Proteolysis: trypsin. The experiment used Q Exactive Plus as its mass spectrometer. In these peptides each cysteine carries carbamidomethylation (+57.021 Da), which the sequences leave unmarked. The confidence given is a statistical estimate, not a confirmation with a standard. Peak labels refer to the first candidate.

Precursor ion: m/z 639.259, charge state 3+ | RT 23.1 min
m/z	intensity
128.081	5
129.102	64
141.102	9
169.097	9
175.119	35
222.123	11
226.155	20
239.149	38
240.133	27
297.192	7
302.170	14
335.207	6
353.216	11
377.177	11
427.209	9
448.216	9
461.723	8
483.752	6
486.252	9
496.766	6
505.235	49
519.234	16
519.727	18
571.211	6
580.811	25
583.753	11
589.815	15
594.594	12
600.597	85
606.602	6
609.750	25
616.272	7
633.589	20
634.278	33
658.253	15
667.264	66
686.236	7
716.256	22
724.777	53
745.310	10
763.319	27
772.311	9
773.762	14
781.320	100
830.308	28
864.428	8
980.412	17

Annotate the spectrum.
y1 (175.119); y3 (377.177); y4 (448.216); y5 (505.235); y6 (634.278); y7 (763.319); y12²⁺ (716.256); y13²⁺ (773.762); y14²⁺ (830.308); y6-H2O (616.272); y7-H2O (745.310); y11-H3PO4²⁺ (609.750); y12-H3PO4²⁺ (667.264); y13-H3PO4²⁺ (724.777); y14-H3PO4²⁺ (781.320); b2-H2O (239.149); b2-NH3 (240.133); b3-NH3 (353.216); b7-H2O²⁺ (427.209); precursor-H3PO4³⁺ (606.602); precursor-NH3³⁺ (633.589)

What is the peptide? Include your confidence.
1) QKIDDRDS[+79.9663]DEEGASDR [99%]

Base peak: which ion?
m/z 781.320 corresponds to y14-H3PO4²⁺, i.e. the last 14 residues (IDDRDSDEEGASDR), charge 2+ after loss of phosphoric acid.

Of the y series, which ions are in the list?
y1, y3, y4, y5, y6, y7, y12, y13 and y14.

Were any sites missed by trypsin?
The number of missed sites is 2: after K2 and R6.

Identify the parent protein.
ATP-dependent RNA helicase DDX54 (DDX54, Q8TDD1), residues 775 to 790.